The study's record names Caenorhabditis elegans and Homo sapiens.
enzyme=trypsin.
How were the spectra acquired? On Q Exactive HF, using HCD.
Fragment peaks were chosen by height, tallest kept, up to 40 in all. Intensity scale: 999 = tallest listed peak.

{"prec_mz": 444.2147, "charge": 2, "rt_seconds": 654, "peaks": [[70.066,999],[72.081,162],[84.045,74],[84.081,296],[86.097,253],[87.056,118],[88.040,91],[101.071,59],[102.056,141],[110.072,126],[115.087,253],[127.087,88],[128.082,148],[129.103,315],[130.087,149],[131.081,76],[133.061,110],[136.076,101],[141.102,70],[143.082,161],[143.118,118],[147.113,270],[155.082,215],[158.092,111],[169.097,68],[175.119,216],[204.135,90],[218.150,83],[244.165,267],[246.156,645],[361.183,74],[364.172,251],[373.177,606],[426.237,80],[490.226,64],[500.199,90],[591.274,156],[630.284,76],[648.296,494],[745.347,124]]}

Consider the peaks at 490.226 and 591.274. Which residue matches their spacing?
Subtraction gives 101.048, which matches the residue mass of threonine (T) (101.048).

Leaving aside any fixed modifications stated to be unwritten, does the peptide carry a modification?
Modifications to report: none.

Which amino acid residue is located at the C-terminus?
The residue is arginine (R).

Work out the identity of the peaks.
y1 +R = 175.119, y2 +A = 246.156, y3 +D = 361.183, y4 +E = 490.226, y5 +T = 591.274, y6 +G = 648.296, y7 +P = 745.347, y7++ = 373.177, b2 +AA = 143.082, y1-NH3 = 158.092, y6-H2O = 630.284, y7-H2O++ = 364.172, a2 = 115.087, internal-PG-CO = 127.087, internal-AP-CO = 141.102, internal-PG = 155.082, internal-AP = 169.097, internal-PGTED = 500.199, imm(P) = 70.066, imm(E-H2O) = 84.045, imm(D) = 88.040, imm(E) = 102.056

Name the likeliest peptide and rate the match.
AAPGTEDAR (very high)

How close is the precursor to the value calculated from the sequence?
The mass error is +0.4 ppm, as the calculated m/z is 444.2145.

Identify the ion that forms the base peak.
For m/z 70.066, the assignment is imm(P): the immonium ion of proline.